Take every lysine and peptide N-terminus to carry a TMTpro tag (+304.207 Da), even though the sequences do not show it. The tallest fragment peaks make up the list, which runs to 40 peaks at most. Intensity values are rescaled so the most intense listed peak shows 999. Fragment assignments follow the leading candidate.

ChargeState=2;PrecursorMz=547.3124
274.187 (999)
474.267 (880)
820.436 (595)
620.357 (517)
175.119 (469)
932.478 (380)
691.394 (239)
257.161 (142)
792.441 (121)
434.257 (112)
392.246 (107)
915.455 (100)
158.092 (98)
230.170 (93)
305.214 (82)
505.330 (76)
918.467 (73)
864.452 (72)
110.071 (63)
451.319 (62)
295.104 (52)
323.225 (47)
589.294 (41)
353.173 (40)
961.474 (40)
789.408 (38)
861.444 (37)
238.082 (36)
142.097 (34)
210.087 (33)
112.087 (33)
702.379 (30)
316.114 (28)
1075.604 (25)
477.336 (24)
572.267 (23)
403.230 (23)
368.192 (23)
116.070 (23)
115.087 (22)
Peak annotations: {"imm R-NH3": 112.087, "y1-NH3+": 158.092, "y1+": 175.119, "y2-NH3+": 257.161, "y2+": 274.187, "intact tag": 305.214, "int DAE": 316.114, "b1+": 392.246, "y3+": 403.230, "y4+": 474.267, "a2+": 477.336, "b2+": 505.330, "y5-NH3+": 572.267, "y5+": 589.294, "b3+": 620.357, "b4+": 691.394, "y6+": 702.379, "a5+": 792.441, "b5+": 820.436}
Peptide: SIDAEVR
Match probability: 99%
Could also be: none in contention
Molecular formula: C40[13C]7H81N11[15N]2O16; Precursor mass error: +0.2 ppm; Matched intensity: 76%; Bond coverage: 6 of 6; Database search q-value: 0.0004; Protein match: Plakophilin-4 (Pkp4, Q68FH0); Precursor neutral mass: 1092.610 Da; Order not fixed by the main ion series: none

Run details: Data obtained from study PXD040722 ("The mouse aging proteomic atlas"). Derived from Mus musculus. The sample: strain: C57BL/6J; genotype: wild type; mixed in run: ages 6, 15, 24 and 30 months. The enzyme used for digestion was trypsin. Instrument | Orbitrap Fusion Lumos.